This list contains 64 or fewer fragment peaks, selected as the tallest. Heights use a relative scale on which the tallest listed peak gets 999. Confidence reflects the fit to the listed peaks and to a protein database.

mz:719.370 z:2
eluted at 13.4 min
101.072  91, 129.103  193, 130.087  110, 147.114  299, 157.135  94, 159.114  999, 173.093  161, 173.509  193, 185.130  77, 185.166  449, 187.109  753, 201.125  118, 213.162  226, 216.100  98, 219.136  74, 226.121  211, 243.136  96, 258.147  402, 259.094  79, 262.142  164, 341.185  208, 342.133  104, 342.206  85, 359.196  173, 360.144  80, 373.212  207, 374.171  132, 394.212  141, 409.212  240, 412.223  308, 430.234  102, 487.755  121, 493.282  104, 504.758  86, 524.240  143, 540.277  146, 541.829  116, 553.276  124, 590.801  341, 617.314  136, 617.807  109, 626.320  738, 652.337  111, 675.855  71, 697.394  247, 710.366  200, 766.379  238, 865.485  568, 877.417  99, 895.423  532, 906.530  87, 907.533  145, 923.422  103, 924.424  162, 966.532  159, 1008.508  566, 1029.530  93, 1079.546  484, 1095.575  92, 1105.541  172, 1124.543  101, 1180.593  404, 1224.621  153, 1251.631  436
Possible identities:
1) SVATAIENKDFDK [secure, 99%]
Chemical formula: C62H100N16O23; Explained intensity: 66%; Cleavages seen: 12 of 12; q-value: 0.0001; Measured neutral mass: 1436.725 Da
Assigned peaks: 129.103 (y(1)-18) | 130.087 (y(1)-17) | 147.114 (y(1)) | 157.135 (int(AI-28)) | 159.114 (a(2)) | 173.093 (int(AT)) | 185.130 (int(AI)) | 187.109 (b(2)) | 243.136 (int(IE)) | 258.147 (b(3)) | 262.142 (y(2)) | 341.185 (b(4)-18) | 359.196 (b(4)) | 409.212 (y(3)) | 412.223 (b(5)-18) | 430.234 (b(5)) | 504.758 (y(8)^2+) | 524.240 (y(4)) | 540.277 (y(9)^2+) | 590.801 (y(10)^2+) | 617.314 (y(11)-18^2+) | 617.807 (y(11)-17^2+) | 626.320 (y(11)^2+) | 652.337 (y(5)) | 675.855 (y(12)^2+) | 710.366 (p-18^2+) | 766.379 (y(6)) | 877.417 (y(7)-18) | 895.423 (y(7)) | 1008.508 (y(8)) | 1029.530 (b(10)) | 1079.546 (y(9)) | 1180.593 (y(10)) | 1251.631 (y(11))

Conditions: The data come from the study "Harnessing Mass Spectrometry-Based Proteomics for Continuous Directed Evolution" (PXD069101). Taxon: Saccharomyces cerevisiae. Sample conditions: method: nano C18 LC, Orbitrap Fusion DDA, label-free. Proteolysis: trypsin. Fragmentation type: HCD.